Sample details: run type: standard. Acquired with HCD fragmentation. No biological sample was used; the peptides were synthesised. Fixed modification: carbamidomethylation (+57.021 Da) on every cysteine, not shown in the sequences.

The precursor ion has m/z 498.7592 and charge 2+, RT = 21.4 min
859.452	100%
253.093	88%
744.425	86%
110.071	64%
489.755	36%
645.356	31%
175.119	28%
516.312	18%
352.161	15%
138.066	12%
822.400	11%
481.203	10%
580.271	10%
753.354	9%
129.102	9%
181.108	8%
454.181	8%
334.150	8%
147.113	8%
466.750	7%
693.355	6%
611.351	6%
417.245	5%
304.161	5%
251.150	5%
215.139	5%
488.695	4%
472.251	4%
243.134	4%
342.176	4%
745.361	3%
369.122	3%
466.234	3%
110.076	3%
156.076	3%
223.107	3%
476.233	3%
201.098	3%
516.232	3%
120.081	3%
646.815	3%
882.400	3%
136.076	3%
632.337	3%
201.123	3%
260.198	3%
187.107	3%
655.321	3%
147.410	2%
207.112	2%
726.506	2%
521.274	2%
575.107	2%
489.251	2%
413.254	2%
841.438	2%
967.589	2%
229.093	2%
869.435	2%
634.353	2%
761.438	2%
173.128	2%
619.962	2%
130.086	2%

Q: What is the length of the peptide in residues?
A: A total of 8 residues.

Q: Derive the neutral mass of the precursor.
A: 995.504 Da = 2 × (m/z − 1.00728).

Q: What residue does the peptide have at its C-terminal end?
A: Arginine, written R.

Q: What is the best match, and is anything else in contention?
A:
* HDVEVLER [almost certain, 99%]

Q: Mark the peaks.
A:
m/z 110.07: imm(H)
m/z 175.12: y1
m/z 215.14: LE-CO internal
m/z 243.13: LE internal
m/z 253.09: b2
m/z 304.16: y2
m/z 334.15: b3-H2O
m/z 352.16: b3
m/z 417.25: y3
m/z 481.20: b4
m/z 489.76: prec-H2O++
m/z 516.31: y4
m/z 580.27: b5
m/z 645.36: y5
m/z 693.36: b6
m/z 744.43: y6
m/z 822.40: b7
m/z 841.44: y7-H2O
m/z 859.45: y7